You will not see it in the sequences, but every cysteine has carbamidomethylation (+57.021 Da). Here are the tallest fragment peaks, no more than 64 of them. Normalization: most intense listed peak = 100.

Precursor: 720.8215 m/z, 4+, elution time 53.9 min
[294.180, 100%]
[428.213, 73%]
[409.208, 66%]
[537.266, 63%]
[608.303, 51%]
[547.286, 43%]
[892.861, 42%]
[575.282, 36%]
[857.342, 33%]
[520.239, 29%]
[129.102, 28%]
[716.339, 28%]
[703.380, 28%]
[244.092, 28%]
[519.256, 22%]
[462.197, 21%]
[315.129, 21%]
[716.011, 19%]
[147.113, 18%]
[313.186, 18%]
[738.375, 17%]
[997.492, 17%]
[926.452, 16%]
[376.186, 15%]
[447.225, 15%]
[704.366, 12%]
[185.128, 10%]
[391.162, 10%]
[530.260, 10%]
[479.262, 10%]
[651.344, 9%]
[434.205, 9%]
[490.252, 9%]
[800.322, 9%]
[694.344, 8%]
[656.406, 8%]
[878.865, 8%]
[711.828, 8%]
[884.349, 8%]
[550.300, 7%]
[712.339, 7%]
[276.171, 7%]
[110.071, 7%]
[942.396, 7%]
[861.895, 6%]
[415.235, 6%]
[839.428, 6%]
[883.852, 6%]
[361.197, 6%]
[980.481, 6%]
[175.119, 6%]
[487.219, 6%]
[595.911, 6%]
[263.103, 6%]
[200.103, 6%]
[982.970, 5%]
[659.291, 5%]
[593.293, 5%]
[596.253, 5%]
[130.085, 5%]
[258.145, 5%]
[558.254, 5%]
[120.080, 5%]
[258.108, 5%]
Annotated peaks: 147.11 y1 +K; 479.26 y4 +GFQ; 550.30 y5 +A; 651.34 y6 +T; 738.38 y7 +S; 839.43 y8 +T; 926.45 y9 +S; 997.49 y10 +A; 258.11 b3 +AGE; 659.29 b7; 800.32 b16++; 857.34 b17++ +N; 892.86 b18++ +A; 942.40 b19++ +V; 129.10 y1-H2O; 130.09 y1-NH3; 258.15 y2-NH3; 980.48 y10-NH3; 490.25 y10-H2O++; 883.85 b18-H2O++; 884.35 b18-NH3++; 110.07 H immonium; 120.08 F immonium
Proposed sequence: AGEKGESPACSDHESGNAVASTSTAGFQK
ID confidence: 0.90
PTMs: only the fixed ones
Chemical formula: C116H182N36O48S
Calculated monoisotopic mass: 2879.2628 Da
Error: -2.0 ppm
Explained intensity: 25%
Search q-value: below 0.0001
Source protein: MCG1035416 (mCG_1035416, A0ABJ3HKR0)
Position in protein: 32-60
Order not fixed by the main ion series: A1-E3, K4-S7, P8-G16, G26-Q28

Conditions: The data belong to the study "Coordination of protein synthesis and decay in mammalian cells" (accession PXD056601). Species: Mus musculus. The proteins were cleaved with trypsin. Acquired on Orbitrap Exploris 480 with HCD.